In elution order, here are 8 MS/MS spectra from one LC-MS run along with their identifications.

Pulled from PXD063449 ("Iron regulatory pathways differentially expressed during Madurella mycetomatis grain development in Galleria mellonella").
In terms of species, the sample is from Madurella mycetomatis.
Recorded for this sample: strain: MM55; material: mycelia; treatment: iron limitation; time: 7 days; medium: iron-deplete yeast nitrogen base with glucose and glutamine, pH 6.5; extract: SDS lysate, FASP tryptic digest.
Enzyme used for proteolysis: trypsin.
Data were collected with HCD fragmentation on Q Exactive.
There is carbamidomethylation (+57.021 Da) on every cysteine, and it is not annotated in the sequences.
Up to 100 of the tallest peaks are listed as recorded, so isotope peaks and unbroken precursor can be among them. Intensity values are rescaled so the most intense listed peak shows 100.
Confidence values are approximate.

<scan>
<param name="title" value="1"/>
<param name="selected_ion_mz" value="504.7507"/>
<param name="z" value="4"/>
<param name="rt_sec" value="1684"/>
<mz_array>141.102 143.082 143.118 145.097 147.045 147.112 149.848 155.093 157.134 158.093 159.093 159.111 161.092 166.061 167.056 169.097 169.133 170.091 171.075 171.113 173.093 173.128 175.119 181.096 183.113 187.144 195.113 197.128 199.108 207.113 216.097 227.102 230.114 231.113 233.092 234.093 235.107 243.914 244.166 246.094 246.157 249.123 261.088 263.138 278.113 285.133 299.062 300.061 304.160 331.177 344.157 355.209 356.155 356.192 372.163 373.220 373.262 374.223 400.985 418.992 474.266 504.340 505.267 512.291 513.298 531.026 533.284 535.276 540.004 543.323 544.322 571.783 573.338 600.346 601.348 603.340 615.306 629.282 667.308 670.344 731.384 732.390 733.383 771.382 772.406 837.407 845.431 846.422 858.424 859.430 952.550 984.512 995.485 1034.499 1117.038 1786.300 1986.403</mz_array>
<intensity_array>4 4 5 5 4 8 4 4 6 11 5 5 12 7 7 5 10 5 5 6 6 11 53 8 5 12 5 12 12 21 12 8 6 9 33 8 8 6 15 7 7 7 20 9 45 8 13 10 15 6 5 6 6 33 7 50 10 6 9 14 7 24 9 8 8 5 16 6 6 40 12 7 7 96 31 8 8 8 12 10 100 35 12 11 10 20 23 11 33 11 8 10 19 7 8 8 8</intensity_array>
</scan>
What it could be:
- TSQLNTIDFHSTHCVVR selected as M+1 (0.99)
Formula: C85H135N27O28S
Monoisotopic mass: 2013.9691 Da
Explained intensity: 16%
Source protein: Pyruvate decarboxylase (MMYC01_204963, A0A175W4F2)
Order taken from the database: T1-I7
Peak annotations:
- y1-NH3, 158.093
- a2, 161.092
- b2-H2O, 171.075
- y1, 175.119
- y3, 373.262
- y4, 533.284
- y9^2, 571.783
- y10^2, 629.282
- y5, 670.344
- y6, 771.382
- y7, 858.424
- y7 13C, 859.430
- y8, 995.485

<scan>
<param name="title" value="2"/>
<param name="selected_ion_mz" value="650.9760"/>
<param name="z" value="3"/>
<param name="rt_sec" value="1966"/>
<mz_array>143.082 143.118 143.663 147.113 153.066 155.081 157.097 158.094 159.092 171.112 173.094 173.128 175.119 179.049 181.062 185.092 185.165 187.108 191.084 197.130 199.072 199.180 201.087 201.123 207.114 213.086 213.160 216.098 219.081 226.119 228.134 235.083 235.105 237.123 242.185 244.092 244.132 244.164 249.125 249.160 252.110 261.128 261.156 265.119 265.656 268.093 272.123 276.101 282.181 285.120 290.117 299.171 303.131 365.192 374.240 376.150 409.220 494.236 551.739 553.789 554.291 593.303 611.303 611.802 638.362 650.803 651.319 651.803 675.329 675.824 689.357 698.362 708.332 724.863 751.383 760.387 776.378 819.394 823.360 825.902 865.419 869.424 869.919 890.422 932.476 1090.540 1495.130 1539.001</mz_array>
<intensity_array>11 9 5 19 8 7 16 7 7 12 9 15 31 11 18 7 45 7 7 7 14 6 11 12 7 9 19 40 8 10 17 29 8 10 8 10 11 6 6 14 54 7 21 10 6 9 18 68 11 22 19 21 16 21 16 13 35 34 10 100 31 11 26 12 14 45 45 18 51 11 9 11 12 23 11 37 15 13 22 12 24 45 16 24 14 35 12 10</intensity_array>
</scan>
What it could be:
- NHLEVDDSTTAETYLNK selected as M+1 (0.99)
Formula: C82H128N22O33
Monoisotopic mass: 1948.9014 Da
Explained intensity: 15%
Source protein: COP9 signalosome complex subunit 4 (MMYC01_206297, A0A175VXP5)
Order taken from the database: N1-H2, S8-Y14
Peak annotations:
- y1, 147.113
- b2-NH3, 235.083
- y2-NH3, 244.132
- b2, 252.110
- y2, 261.156
- b3, 365.192
- y3, 374.240
- b4, 494.236
- b5, 593.303
- b6, 708.332
- b7, 823.360

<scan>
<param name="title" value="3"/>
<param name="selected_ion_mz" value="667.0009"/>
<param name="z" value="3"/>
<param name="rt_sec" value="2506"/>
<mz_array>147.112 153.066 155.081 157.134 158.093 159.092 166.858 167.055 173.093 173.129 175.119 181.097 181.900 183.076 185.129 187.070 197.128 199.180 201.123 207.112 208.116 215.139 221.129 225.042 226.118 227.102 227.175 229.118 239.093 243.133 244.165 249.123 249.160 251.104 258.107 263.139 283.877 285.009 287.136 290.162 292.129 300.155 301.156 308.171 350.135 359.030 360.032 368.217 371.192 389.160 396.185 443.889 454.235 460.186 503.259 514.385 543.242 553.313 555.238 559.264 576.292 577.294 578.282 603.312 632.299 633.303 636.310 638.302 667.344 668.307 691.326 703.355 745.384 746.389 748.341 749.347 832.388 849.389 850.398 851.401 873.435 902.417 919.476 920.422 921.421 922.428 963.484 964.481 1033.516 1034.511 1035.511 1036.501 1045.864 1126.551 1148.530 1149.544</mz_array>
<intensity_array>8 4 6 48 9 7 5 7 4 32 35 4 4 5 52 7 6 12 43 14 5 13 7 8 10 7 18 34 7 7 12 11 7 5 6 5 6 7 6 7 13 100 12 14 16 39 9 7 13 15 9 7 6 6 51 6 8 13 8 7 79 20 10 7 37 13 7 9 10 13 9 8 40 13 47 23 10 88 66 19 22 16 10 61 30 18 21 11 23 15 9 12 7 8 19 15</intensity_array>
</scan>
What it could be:
- GLHPGASTELYQLEGAAER (0.90)
Formula: C86H135N25O30
Monoisotopic mass: 1997.9807 Da
Error: +0.1 ppm
Explained intensity: 28%
Source protein: MMS19 nucleotide excision repair protein (MMYC01_209383, A0A175VRK3)
Order taken from the database: G1-H3, P4-L10, G15-E18
Peak annotations:
- y1-NH3, 158.093
- y1, 175.119
- int(PGA), 226.118
- int(EGA), 258.107
- y2-NH3, 287.136
- b3-H2O, 290.162
- int(LEG), 300.155
- int(LEG) 13C, 301.156
- b3, 308.171
- int(QLE), 371.192
- y5, 503.259
- int(PGASTE), 543.242
- y6, 632.299
- y6 13C, 633.303
- b8-H2O, 703.355
- y7, 745.384
- y7 13C, 746.389
- b9-H2O, 832.388
- y8, 873.435
- b10, 963.484
- b10 13C, 964.481
- y9, 1036.501
- b11, 1126.551

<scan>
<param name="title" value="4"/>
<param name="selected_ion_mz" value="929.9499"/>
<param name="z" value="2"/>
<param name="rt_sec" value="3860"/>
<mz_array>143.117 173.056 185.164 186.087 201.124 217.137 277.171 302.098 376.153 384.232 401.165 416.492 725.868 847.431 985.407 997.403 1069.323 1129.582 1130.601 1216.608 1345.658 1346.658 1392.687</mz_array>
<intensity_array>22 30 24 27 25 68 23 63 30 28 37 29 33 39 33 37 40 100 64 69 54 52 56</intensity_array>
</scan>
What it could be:
- N(deam)GEVIESPANVAQAMATR (0.85)
Formula: C76H127N23O29S
Monoisotopic mass: 1857.8891 Da
Error: -2.1 ppm
Explained intensity: 48%
Order taken from the database: N1-G2, P8-N10, V11-R18
Peak annotations:
- b2, 173.056
- int(AN), 186.087
- b3, 302.098
- b4, 401.165
- y8, 847.431
- y11, 1129.582
- y12, 1216.608
- y13, 1345.658
- y13 13C, 1346.658

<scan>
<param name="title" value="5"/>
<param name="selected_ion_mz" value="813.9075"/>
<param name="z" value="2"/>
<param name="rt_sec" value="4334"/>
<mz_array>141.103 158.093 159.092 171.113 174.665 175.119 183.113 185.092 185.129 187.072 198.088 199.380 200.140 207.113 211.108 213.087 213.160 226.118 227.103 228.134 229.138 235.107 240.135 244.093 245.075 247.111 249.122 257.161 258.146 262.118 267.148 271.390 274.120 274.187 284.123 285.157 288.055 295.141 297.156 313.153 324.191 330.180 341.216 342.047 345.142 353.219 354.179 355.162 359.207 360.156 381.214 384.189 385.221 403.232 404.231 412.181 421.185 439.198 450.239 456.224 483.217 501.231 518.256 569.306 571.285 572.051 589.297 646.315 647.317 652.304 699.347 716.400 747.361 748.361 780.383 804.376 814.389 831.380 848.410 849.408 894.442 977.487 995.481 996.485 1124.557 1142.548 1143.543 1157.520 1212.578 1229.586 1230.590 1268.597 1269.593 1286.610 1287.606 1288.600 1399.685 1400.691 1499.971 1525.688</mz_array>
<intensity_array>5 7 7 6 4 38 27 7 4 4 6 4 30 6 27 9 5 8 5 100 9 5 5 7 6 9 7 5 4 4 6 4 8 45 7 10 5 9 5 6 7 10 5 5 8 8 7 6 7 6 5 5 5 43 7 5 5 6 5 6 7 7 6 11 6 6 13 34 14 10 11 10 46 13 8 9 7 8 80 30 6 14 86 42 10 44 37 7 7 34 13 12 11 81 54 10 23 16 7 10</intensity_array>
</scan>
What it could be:
- LNLGSFFTTGADEVR (0.99)
Formula: C72H111N19O24
Monoisotopic mass: 1625.8049 Da
Error: -2.8 ppm
Explained intensity: 76%
Source protein: Obg-like ATPase 1 (MMYC01_206335, A0A175W112)
Order taken from the database: L1-N2
Peak annotations:
- y1-NH3, 158.093
- int(LG), 171.113
- y1, 175.119
- int(AD), 187.072
- a2, 200.140
- int(SF-CO), 207.113
- b2-NH3, 211.108
- b2, 228.134
- b2 13C, 229.138
- int(SF), 235.107
- int(LGS-H2O), 240.135
- int(GAD), 244.093
- int(DE), 245.075
- int(FT), 249.122
- y2-NH3, 257.161
- int(LGS), 258.146
- y2, 274.187
- int(NLG), 285.157
- b3-NH3, 324.191
- b3, 341.216
- int(TGAD), 345.142
- b4-NH3, 381.214
- y3-H2O, 385.221
- y3, 403.232
- y3 13C, 404.231
- int(GSFF), 439.198
- y4-NH3, 501.231
- y4, 518.256
- y5-H2O, 571.285
- y5, 589.297
- y6, 646.315
- y6 13C, 647.317
- y7, 747.361
- y7 13C, 748.361
- y8-NH3, 831.380
- y8, 848.410
- y8 13C, 849.408
- y9, 995.481
- y9 13C, 996.485
- y10, 1142.548
- y10 13C, 1143.543
- y11, 1229.586
- y11 13C, 1230.590
- y12-H2O, 1268.597
- y12-H2O 13C, 1269.593
- y12, 1286.610
- y12 13C, 1287.606
- y12 13C2, 1288.600
- y13, 1399.685
- y13 13C, 1400.691

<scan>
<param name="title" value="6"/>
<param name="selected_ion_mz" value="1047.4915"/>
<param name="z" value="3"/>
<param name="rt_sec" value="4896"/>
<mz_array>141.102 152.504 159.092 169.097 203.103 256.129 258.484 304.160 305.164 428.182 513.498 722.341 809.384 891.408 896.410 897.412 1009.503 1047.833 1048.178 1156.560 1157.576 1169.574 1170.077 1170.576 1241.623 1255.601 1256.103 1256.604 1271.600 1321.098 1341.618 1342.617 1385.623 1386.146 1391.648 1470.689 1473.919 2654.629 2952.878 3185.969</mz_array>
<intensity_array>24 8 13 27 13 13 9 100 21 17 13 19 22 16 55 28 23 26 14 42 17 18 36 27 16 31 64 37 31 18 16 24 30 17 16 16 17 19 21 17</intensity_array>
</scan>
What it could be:
- TTPASGN(deam)GDLGRPTTPSWADFLSSGFVDER selected as M+1 (0.90)
Formula: C136H203N37O49
Monoisotopic mass: 3138.4530 Da
Explained intensity: 69%
Source protein: Morphogenesis-related protein MSB1 (MMYC01_202312, A0A175WDZ7)
Order taken from the database: P3-S5, G6-N7, G8-D9, L10-W18, G25-D28, E29-R30
Peak annotations:
- int(PA-CO), 141.102
- imm W, 159.092
- int(PA), 169.097
- b2, 203.103
- int(PAS), 256.129
- y2, 304.160
- y2 13C, 305.164
- y6, 722.341
- y7, 809.384
- y8, 896.410
- y8 13C, 897.412
- y9, 1009.503
- y10, 1156.560
- y21^2, 1169.574
- y21^2 13C, 1170.077
- y21^2 13C2, 1170.576
- y23^2, 1255.601
- y23^2 13C, 1256.103
- y23^2 13C2, 1256.604
- y11, 1271.600
- y25^2, 1341.618
- y12, 1342.617

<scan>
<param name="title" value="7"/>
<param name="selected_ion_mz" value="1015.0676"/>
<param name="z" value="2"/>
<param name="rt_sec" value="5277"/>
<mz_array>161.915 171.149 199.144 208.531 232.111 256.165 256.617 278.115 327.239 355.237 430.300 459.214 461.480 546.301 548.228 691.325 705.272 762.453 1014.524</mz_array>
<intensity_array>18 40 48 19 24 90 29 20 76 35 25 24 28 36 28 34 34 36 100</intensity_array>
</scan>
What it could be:
- VVGVVDELTGQAVNAFVAIK (0.85)
Formula: C92H153N23O28
Monoisotopic mass: 2028.1255 Da
Error: -2.4 ppm
Explained intensity: 47%
Source protein: Acetyl-coenzyme A synthetase (MMYC01_200730, A0A175WGR3)
Order taken from the database: V5-V13, N14-F16, V17-K20
Peak annotations:
- a2, 171.149
- b2, 199.144
- b3, 256.165
- a4, 327.239
- b4, 355.237
- y4, 430.300
- y7, 762.453

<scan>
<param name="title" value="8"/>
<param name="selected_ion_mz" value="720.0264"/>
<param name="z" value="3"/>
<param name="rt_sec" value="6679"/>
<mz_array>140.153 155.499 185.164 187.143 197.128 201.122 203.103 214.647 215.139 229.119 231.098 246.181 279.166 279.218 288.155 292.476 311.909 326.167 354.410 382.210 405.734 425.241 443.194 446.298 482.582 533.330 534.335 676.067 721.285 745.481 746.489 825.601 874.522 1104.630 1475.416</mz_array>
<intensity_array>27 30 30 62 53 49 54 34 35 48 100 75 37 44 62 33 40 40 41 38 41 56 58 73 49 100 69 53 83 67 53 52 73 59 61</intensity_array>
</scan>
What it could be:
- ADMYDLMTITEELVSSLVK (0.90)
Formula: C94H156N20O33S2
Monoisotopic mass: 2157.0585 Da
Error: -0.5 ppm
Explained intensity: 34%
Source protein: Lysine--tRNA ligase (MMYC01_200066, A0A150ASN7)
Order taken from the database: A1-E11, L13-V14, S16-L17, V18-K19
Peak annotations:
- y4-H2O^2, 214.647
- y4-NH3^2, 215.139
- y2, 246.181
- int(SSL), 288.155
- y4, 446.298
- y5, 533.330
- y5 13C, 534.335
- y7, 745.481
- y7 13C, 746.489
- y8, 874.522